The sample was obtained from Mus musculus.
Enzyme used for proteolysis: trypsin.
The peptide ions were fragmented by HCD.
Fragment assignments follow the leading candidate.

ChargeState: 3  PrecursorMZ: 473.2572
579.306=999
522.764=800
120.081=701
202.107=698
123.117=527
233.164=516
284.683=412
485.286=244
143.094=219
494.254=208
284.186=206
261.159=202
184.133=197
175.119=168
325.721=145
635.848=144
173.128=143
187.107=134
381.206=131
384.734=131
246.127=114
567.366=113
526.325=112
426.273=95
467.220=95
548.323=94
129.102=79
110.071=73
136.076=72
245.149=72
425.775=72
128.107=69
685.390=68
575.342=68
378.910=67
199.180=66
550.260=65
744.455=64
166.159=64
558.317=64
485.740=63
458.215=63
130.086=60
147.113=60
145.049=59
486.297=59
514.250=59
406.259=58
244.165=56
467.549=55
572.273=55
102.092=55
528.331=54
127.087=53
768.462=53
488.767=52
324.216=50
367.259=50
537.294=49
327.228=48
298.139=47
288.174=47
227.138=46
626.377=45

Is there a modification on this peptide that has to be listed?
No, nothing to report.

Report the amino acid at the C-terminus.
R = arginine.

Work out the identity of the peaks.
175.119: y1 +R, 575.342: y4 +PFR, 288.174: y4 2+, 381.206: y6 2+ +GE, 494.254: y8 2+ +PE, 522.764: y9 2+ +G, 579.306: y10 2+ +I, 635.848: y11 2+ +L, 261.159: b2 +FL, 558.317: y4-NH3, 485.740: y8-NH3 2+, 514.250: y9-NH3 2+, 233.164: a2, 120.081: immonium F

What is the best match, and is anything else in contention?
FLIGPEGEPFRR - 0.99

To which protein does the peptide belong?
Glutathione peroxidase 2 (Gpx2, Q9JHC0), residues 157 to 168.